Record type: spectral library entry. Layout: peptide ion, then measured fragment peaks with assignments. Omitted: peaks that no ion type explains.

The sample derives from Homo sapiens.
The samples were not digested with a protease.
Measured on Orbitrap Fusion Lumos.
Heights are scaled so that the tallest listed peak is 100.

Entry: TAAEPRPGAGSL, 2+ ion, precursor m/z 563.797
mz[132.10] = 2 y1; mz[145.10] = 19 a2; mz[155.08] = 1 b2-H2O; mz[173.09] = 22 b2; mz[201.09] = 5 int(AE)
mz[219.13] = 2 y2; mz[226.12] = 1 b3-H2O; mz[244.13] = 12 b3; mz[373.17] = 5 b4; mz[501.27] = 2 y6
mz[754.42] = 100 y8; mz[865.45] = 2 y9-H2O; mz[883.46] = 19 y9; mz[954.50] = 62 y10; mz[995.49] = 4 b11
mz[1025.53] = 3 y11
Confidence: 0.99

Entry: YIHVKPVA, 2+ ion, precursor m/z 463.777
mz[110.07] = 7 imm. H; mz[136.08] = 17 imm. Y; mz[169.13] = 4 int(PV-CO); mz[189.12] = 2 y2; mz[197.13] = 4 int(PV)
mz[209.14] = 3 int(HV-CO); mz[237.13] = 14 int(HV); mz[249.16] = 32 a2; mz[251.15] = 2 int(IH); mz[277.15] = 5 b2
mz[286.18] = 13 y3; mz[321.19] = 1 b5++; mz[325.22] = 1 int(VKP); mz[365.23] = 8 int(HVK); mz[396.20] = 2 b3-H2O
mz[414.21] = 16 b3; mz[414.27] = 11 y4; mz[513.28] = 6 b4; mz[513.34] = 10 y5; mz[641.38] = 3 b5
mz[650.40] = 100 y6; mz[738.43] = 9 b6; mz[763.48] = 13 y7; mz[809.50] = 22 a7; mz[837.49] = 12 b7
mz[926.54] = 29 prec
Confidence: 0.99

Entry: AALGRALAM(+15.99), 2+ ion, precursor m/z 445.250
mz[115.09] = 27 a2; mz[143.08] = 21 b2; mz[157.13] = 6 int(AL-CO); mz[166.05] = 37 y1; mz[173.09] = 9 y2-CH4SO
mz[185.13] = 3 int(AL); mz[237.09] = 20 y2; mz[256.17] = 2 b3; mz[327.21] = 2 int(LGR); mz[398.25] = 2 int(ALGR)
mz[469.29] = 10 b5; mz[513.31] = 1 y5-CH4SO; mz[540.32] = 11 b6; mz[570.34] = 41 y6-CH4SO; mz[577.31] = 3 y5
mz[625.41] = 27 a7; mz[634.33] = 87 y6; mz[653.41] = 33 b7; mz[683.42] = 72 y7-CH4SO; mz[696.45] = 23 a8
mz[724.45] = 33 b8; mz[747.42] = 100 y7; mz[754.46] = 14 y8-CH4SO; mz[818.45] = 15 y8
Confidence: 0.99

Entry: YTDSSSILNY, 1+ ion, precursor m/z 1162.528
mz[136.08] = 100 imm. Y; mz[237.12] = 28 a2; mz[265.12] = 54 b2; mz[286.10] = 22 int(TDS-H2O); mz[296.12] = 20 y2
mz[304.11] = 31 int(TDS); mz[380.14] = 55 b3; mz[467.18] = 66 b4; mz[536.20] = 28 b5-H2O; mz[554.21] = 16 b5
mz[623.23] = 54 b6-H2O; mz[641.24] = 19 b6; mz[736.31] = 36 b7-H2O
Confidence: 0.99

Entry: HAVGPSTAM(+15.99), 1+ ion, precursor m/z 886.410
mz[110.07] = 23 imm. H; mz[166.05] = 13 y1; mz[181.11] = 22 a2; mz[209.10] = 67 b2; mz[224.10] = 6 int(GPS-H2O)
mz[237.09] = 15 y2; mz[242.11] = 6 int(GPS); mz[254.15] = 4 int(VGP); mz[268.13] = 7 int(PST-H2O); mz[280.18] = 7 a3
mz[286.14] = 3 int(PST); mz[308.17] = 36 b3; mz[338.14] = 14 y3; mz[343.16] = 6 int(GPST); mz[357.18] = 5 int(PSTA)
mz[365.19] = 33 b4; mz[458.23] = 11 y5-CH4SO; mz[504.21] = 5 y5-H2O; mz[515.25] = 15 y6-CH4SO; mz[522.22] = 47 y5
mz[549.28] = 5 b6; mz[579.24] = 47 y6; mz[614.31] = 32 y7-CH4SO; mz[632.31] = 9 b7-H2O; mz[650.32] = 8 b7
mz[678.31] = 19 y7; mz[693.37] = 5 a8; mz[703.35] = 16 b8-H2O; mz[721.36] = 19 b8; mz[822.41] = 100 prec-CH4SO
mz[868.40] = 8 prec-H2O
Confidence: 0.99